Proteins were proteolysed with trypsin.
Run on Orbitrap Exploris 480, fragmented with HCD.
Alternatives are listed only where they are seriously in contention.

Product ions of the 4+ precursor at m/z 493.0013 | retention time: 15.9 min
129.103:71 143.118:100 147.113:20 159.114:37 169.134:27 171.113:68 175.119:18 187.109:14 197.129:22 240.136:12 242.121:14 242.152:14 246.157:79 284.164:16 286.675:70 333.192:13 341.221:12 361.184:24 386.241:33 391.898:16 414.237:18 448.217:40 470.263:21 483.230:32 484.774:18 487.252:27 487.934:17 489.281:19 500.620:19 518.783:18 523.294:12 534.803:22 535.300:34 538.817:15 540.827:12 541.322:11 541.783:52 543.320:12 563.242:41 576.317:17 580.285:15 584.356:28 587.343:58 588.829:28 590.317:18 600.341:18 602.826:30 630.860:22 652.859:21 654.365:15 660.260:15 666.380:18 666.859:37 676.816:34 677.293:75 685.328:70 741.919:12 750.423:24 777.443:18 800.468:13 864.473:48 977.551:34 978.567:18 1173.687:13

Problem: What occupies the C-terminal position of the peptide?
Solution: R, arginine.

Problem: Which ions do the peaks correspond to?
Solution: 159.11 -> a2, 175.12 -> y1, 187.11 -> b2, 246.16 -> y2, 361.18 -> y3, 414.24 -> int. KDGI, 448.22 -> y4, 483.23 -> int. PNRD, 487.25 -> b5, 541.78 -> b10++, 563.24 -> y5, 580.29 -> int. PNRDP, 590.32 -> b11++, 600.34 -> b6, 660.26 -> y6-NH3, 676.82 -> y12-NH3++, 677.29 -> y6, 685.33 -> y12++

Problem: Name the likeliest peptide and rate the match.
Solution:
1. SVKDGIPNRDPLNDSDAR, very high
Likely interfering peptide: AVAVEPAASPVLSGGKPGPHK, 4+, precursor 493.03. Ions: 147.11 -> y1, 171.11 -> b2, 242.15 -> b3, 341.22 -> b4, 470.26 -> b5, 535.30 -> y5, 777.44 -> y8, 864.47 -> y9, 977.55 -> y10